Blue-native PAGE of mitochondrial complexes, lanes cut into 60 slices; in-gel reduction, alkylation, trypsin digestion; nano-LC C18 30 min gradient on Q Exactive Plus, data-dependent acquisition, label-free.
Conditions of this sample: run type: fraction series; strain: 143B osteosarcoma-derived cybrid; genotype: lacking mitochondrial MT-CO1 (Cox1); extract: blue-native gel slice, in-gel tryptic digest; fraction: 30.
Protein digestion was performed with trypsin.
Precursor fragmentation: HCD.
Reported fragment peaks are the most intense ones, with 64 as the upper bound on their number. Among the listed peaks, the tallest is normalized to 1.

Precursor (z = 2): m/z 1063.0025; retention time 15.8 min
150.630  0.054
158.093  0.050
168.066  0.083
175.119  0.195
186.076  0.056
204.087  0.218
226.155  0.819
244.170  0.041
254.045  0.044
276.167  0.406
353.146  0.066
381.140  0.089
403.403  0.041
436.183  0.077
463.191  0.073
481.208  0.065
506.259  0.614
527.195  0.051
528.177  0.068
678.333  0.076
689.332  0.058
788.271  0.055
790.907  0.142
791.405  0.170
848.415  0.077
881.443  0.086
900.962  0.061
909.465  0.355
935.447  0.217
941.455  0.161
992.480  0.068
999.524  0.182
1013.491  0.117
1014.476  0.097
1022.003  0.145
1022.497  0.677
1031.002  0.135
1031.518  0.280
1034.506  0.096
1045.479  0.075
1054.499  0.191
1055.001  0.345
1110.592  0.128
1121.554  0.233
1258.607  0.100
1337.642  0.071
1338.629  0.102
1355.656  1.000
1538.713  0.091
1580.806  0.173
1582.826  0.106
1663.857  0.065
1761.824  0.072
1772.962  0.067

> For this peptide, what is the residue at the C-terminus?
Arginine [R].

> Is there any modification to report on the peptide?
Yes. What should be reported: oxidation on M5.

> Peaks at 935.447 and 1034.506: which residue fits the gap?
The gap comes to 99.059. The residue that fits is valine (V), residue mass 99.068.

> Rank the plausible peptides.
QDGPM[Oxidation]PKPHSVSLNDTETR (secure)

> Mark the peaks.
mz,ion
158.093,y1-NH3
175.119,y1
226.155,internal-PK
276.167,y2
381.140,b4-NH3
481.208,b5-CH4SO
506.259,y4
527.195,b5-H2O
528.177,b5-NH3
678.333,y12^2
790.907,y14^2
791.405,y14^2 M+1
848.415,y7
909.465,y17-CH4SO^2
935.447,y8
941.455,y17^2
1031.002,parent-CH4SO^2
1034.506,y9
1054.499,parent-NH3^2
1055.001,parent-NH3^2 M+1
1121.554,y10
1258.607,y11
1337.642,y12-H2O
1338.629,y12-NH3
1355.656,y12
1580.806,y14

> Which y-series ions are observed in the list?
y1, y2, y4, y7, y8, y9, y10, y11, y12, y14 and y17.